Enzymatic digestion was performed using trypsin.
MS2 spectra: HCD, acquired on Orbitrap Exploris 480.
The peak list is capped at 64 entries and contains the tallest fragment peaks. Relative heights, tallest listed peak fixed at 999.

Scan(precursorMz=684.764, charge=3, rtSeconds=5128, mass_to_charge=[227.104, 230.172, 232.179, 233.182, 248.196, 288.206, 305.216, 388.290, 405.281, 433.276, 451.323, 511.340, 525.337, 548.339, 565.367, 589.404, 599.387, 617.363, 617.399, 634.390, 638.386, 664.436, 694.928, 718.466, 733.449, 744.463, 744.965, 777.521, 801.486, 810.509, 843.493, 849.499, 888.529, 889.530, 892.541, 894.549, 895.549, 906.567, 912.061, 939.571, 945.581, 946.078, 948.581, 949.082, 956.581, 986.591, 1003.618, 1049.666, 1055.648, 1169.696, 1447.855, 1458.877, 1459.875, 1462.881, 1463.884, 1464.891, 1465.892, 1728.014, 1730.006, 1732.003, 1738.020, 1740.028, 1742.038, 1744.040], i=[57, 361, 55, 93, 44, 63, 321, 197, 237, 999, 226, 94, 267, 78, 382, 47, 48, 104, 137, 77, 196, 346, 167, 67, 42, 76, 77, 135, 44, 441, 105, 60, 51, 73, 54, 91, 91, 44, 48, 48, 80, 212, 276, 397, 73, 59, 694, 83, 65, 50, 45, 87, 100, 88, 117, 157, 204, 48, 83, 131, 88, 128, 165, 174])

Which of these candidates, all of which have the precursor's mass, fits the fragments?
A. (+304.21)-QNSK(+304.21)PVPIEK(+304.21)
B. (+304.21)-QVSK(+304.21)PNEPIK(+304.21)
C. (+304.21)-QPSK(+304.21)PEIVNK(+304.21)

C
Looking at matched b and y ions, we get 4 for A, 4 for B and 16 for C.

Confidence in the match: 99%
Fragment annotation: {"227.10": "PE internal", "305.22": "intact tag", "405.28": "a1", "433.28": "b1", "451.32": "y1", "525.34": "b4++", "548.34": "y2-NH3", "565.37": "y2", "599.39": "PSK(+304.21)-H2O internal", "617.36": "b3", "617.40": "PSK(+304.21) internal", "638.39": "b6++", "664.44": "y3", "694.93": "b7++", "718.47": "y7++", "744.46": "b8++", "744.97": "b8++ 13C", "777.52": "y4", "801.49": "b9++", "810.51": "y9++", "843.49": "PSK(+304.21)PE internal", "889.53": "y5-NH3", "906.57": "y5", "956.58": "PSK(+304.21)PEI internal", "986.59": "y6-NH3", "1003.62": "y6", "1049.67": "b4"}